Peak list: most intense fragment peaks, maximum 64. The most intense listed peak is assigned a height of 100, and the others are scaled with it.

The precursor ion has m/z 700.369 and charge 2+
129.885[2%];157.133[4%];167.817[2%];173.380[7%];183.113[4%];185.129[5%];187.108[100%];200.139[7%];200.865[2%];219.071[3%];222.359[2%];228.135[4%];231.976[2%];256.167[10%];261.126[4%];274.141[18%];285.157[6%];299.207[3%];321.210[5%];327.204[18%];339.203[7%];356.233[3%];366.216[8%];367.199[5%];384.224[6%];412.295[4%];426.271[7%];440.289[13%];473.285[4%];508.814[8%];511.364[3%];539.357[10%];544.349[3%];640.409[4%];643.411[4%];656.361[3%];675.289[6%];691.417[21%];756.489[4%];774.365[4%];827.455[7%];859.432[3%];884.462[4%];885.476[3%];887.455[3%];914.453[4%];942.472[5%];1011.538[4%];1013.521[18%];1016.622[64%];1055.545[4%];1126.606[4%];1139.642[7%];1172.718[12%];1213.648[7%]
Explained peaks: 187.11 y(2) | 274.14 y(3) | 185.13 b(2) | 256.17 b(3) | 327.20 b(4) | 440.29 b(5) | 539.36 b(6) | 640.41 b(7) | 1013.52 b(10) | 1126.61 b(11) | 1213.65 b(12) | 157.13 a(2) | 299.21 a(4) | 412.30 a(5) | 511.36 a(6)
Interpretation: ALAAIVTEDELSPA
Probability correct: 99%
PTMs: none | Share of listed intensity explained: 46% | Bonds covered: 9 of 13 | Precursor neutral mass: 1398.723 Da | Cleavage: one end was not made by the enzyme | Order taken from the database: A1-L2, E8-E10, P13-A14

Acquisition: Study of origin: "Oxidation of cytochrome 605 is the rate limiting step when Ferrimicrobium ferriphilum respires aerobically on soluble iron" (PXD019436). Species of origin: Ferrimicrobium acidiphilum DSM 19497. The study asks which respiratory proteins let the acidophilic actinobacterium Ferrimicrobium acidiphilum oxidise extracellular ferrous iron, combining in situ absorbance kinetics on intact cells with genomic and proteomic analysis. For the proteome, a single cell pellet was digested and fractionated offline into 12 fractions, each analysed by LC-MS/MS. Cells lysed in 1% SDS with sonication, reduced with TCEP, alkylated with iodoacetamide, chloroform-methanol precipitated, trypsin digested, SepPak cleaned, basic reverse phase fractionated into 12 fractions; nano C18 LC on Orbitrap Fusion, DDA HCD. Sample conditions: strain: DSM 19497; material: cells. The enzyme used for digestion was trypsin. MS/MS on Orbitrap Fusion, fragmentation by HCD.